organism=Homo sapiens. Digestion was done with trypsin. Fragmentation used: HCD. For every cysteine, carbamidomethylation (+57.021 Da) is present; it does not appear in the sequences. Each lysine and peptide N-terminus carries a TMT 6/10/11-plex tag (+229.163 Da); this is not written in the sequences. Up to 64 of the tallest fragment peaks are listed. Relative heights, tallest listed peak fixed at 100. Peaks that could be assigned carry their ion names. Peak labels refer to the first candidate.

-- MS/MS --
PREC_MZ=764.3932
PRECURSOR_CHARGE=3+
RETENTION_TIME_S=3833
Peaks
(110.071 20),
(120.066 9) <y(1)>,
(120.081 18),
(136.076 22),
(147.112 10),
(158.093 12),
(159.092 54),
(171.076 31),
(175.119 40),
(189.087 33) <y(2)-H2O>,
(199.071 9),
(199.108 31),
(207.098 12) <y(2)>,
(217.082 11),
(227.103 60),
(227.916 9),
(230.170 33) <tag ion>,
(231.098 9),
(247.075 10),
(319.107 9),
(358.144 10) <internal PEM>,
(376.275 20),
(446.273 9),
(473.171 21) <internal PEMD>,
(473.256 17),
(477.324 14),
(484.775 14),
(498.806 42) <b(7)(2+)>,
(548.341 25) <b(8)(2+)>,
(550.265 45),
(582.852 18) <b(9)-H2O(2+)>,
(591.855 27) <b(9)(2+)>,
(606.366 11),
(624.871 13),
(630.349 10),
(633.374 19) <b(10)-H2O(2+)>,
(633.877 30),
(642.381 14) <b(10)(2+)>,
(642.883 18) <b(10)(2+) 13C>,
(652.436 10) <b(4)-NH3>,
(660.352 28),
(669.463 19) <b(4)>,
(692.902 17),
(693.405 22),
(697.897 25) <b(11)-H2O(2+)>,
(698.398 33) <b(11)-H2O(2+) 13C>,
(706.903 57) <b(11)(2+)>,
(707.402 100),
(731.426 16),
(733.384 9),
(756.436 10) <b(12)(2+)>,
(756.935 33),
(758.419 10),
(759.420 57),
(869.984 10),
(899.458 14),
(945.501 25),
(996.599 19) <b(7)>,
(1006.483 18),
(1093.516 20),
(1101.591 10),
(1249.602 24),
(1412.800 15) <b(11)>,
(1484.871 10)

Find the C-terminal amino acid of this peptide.
Threonine (T)

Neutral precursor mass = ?
2290.158 Da, calculated as (m/z − 1.00728) × 3.

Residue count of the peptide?
Peptide length = 19 residues.

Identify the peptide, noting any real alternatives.
RLAVPTEVSTEVPEMDTST, secure